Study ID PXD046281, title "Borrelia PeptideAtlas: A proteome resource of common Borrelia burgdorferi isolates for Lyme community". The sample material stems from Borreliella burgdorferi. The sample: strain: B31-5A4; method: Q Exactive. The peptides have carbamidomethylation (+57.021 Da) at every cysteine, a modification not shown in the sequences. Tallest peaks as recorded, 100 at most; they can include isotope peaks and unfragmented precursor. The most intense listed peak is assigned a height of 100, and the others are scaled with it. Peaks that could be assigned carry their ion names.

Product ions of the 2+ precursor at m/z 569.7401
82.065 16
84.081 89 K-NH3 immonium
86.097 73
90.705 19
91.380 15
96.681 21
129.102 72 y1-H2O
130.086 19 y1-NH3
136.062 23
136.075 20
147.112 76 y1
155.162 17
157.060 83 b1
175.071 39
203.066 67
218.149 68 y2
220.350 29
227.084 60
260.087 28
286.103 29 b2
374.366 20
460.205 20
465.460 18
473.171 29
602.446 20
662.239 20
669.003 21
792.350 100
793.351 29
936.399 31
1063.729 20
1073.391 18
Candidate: (+42.01)-NENS(+79.97)KEPAK
Probability correct: 99%
Precursor error: -4.1 ppm
Bonds covered: 4 of 8